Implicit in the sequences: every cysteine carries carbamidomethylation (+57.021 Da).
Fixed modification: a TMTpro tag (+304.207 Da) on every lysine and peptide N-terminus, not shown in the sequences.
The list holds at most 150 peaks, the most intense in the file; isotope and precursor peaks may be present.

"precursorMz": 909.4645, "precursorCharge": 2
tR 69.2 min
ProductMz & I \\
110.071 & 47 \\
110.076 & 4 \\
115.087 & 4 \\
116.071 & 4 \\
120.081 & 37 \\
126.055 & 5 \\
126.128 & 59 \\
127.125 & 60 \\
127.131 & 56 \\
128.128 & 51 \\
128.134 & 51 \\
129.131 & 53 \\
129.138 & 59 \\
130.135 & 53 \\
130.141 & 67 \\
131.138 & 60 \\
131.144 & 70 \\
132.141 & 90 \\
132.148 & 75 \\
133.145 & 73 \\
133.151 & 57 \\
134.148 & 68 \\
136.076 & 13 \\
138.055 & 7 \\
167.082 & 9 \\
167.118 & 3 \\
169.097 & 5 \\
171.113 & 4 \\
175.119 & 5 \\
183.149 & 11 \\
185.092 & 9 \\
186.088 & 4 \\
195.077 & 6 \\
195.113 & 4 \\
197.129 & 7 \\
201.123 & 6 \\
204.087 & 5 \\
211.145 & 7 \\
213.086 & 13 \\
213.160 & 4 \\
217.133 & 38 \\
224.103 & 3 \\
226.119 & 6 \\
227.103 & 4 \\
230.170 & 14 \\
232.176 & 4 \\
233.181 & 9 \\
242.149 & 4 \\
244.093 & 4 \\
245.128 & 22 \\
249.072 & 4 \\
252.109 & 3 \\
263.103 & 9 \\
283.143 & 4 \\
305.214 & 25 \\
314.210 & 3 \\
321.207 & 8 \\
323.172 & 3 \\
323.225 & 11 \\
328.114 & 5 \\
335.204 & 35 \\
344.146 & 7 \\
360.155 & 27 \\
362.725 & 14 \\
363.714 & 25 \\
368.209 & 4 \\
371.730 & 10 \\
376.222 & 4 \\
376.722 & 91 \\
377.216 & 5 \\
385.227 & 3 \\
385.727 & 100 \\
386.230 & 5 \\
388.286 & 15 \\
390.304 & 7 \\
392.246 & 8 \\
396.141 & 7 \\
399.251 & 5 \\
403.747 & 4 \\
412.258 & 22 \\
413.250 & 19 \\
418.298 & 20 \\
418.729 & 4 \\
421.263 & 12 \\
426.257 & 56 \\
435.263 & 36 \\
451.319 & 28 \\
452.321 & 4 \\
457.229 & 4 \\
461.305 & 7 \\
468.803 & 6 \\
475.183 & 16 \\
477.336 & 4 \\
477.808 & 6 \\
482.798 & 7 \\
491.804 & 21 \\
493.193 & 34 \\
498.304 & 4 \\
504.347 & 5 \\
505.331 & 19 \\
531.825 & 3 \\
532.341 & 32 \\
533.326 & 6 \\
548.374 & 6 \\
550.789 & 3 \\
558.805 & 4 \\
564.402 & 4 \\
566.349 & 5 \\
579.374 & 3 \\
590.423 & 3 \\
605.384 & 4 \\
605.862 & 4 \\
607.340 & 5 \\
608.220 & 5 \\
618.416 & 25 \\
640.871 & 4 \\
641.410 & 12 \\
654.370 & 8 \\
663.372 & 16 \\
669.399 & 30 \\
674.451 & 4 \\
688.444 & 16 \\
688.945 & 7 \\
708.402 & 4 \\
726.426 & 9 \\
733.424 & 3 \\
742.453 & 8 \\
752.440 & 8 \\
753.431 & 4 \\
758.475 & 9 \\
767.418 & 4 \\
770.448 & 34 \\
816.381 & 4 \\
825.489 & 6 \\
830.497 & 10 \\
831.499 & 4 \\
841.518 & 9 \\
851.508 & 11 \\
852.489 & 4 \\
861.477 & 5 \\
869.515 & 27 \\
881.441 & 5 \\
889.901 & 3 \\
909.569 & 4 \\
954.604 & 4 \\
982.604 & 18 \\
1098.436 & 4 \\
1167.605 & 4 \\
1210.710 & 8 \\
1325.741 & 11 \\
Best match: INHTVILDDPFDD
Conf.: 0.99
Competing matches: nothing close
Modifications: only the fixed ones; Calculated mass: 1816.9168 Da; Precursor error: -1.3 ppm; Explained intensity: 60%; Protein match: Peptidyl-prolyl cis-trans isomerase-like 4 (PPIL4, Q8WUA2); Location: 156-168; Protein's organism: Homo sapiens; Measured neutral mass: 1816.914 Da; Specificity: one end was not made by the enzyme; Residues whose order the peaks leave open: L7-D8
Identified fragments: 249.072: y2; 396.141: y3; 493.193: y4; 608.220: y5; 418.298: b1; 532.341: b2; 669.399: b3; 770.448: b4; 869.515: b5; 982.604: b6; 491.804: b6(2+); 1210.710: b8; 605.862: b8(2+); 1325.741: b9; 663.372: b9(2+); 475.183: y4-H2O; 752.440: b4-H2O; 851.508: b5-H2O; 852.489: b5-NH3; 482.798: b6-H2O(2+); 654.370: b9-H2O(2+); 390.304: a1; 504.347: a2; 641.410: a3; 742.453: a4; 841.518: a5; 954.604: a6; 314.210: int. TVI; 328.114: int. DDP; 344.146: int. LDD; 360.155: int. DPF; 457.229: int. ILDD; 110.071: immonium H; 120.081: immonium F; 305.214: whole tag; 126.128: tag reporter; 127.125: tag reporter; 127.131: tag reporter; 128.128: tag reporter; 128.134: tag reporter; 129.131: tag reporter; 129.138: tag reporter; 130.135: tag reporter; 130.141: tag reporter; 131.138: tag reporter; 131.144: tag reporter; 132.141: tag reporter; 132.148: tag reporter; 133.145: tag reporter; 133.151: tag reporter; 134.148: tag reporter

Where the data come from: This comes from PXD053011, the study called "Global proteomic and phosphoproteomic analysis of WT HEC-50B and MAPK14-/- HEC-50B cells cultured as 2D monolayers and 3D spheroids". Source species: Homo sapiens. Experimental condition: strain: HEC-50B; material: cells; time: 12 days culture; extract: phosphopeptides (Fe-NTA enrichment); mixed conditions: wild type and MAPK14 knockout, 2D monolayer and 3D spheroid; fraction: 2. Proteolysis: trypsin. Note that the data were acquired on Orbitrap Exploris 480 with HCD fragmentation.